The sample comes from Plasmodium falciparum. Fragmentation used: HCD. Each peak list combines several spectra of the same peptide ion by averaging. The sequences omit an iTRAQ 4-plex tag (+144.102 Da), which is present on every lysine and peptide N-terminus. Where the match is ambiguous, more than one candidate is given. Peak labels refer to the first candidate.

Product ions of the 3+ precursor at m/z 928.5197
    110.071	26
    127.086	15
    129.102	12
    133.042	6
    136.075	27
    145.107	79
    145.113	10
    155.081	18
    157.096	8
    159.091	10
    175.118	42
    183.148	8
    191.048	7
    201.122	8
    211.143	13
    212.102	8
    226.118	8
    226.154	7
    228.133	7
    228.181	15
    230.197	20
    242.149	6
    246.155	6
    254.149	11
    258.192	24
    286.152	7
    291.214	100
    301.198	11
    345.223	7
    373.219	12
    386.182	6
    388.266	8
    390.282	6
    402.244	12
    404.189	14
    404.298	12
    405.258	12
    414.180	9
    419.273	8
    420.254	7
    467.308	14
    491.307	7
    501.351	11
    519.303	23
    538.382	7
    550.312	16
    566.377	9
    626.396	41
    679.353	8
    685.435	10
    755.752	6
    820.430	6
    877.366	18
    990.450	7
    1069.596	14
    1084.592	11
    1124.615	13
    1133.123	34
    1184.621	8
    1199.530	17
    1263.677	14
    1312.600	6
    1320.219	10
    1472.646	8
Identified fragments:
  175.118 y1
  626.396 y5
  1069.596 y9
  1184.621 y10
  1084.592 y17++
  1133.123 y18++
  755.752 y18+++
  1263.677 y20++
  258.192 b1
  405.258 b2
  519.303 b3
  286.152 y2-NH3
  1124.615 y18-NH3++
  230.197 a1
  491.307 a3
  467.308 PPK internal
  566.377 PPKV internal
  145.107 cleaved tag
Peptide matches:
1. IFNPPKVPFRDDVTNEPLIQR (confidence 90%)
Chemical formula: C122[13C]6H203N33[15N]2O34; Theoretical neutral mass: 2782.5374 Da; Intensity explained: 40%; Protein match: Adenylate kinase 1 (AK1, Q8IJV6); Location: 168-188; Taxon: Plasmodium falciparum; Order taken from the database: P5-D11, V13-E16, P17-Q20